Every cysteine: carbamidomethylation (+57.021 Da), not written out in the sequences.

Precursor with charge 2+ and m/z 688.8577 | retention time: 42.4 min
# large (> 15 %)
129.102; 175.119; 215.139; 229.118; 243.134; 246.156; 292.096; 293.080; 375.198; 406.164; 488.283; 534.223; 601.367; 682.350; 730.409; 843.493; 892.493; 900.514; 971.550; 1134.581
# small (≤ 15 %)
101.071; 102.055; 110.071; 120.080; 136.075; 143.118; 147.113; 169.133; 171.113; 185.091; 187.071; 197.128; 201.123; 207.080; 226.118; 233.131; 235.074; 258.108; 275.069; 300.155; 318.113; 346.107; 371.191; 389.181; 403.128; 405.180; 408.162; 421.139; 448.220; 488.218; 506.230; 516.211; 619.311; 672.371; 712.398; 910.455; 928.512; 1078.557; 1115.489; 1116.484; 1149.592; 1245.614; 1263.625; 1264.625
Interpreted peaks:
ion	m/z
y1 +R	175.119
y2 +A	246.156
y3 +E	375.198
y4 +I	488.283
y5 +I	601.367
y6 +E	730.409
y7 +I	843.493
y8 +G	900.514
y9 +A	971.550
y10 +M(+31.99)	1134.581
y11 +E	1263.625
b2 +LE	243.134
b3 +M(+31.99)	406.164
b5 +AG	534.223
y6-H2O	712.398
y11-H2O	1245.614
b5-H2O	516.211
a2	215.139
a5	506.230
internal GI-CO	143.118
internal GI	171.113
internal M(+31.99)A-CO	207.080
internal M(+31.99)A	235.074
internal EM(+31.99)-H2O	275.069
internal M(+31.99)AG	292.096
internal EM(+31.99)	293.080
internal GIE	300.155
internal AGIE	371.191
internal M(+31.99)AGI	405.180
internal EM(+31.99)AG	421.139
imm E	102.055
y11 isotope	1264.625
Leading candidate: LEM(+31.99)AGIEIIEAR (probable, 90%)
Modified residues: dioxidation on M3; Formula: C58H101N15O21S; Intensity explained: 77%; Bonds covered: 11 of 11; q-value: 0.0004; Neutral mass: 1375.701 Da; Order taken from the database: none

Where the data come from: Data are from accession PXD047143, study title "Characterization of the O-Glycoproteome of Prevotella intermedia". Sample: Prevotella intermedia ATCC 25611 = DSM 20706. The digesting enzyme was trypsin. MS instrument: Orbitrap Fusion Lumos.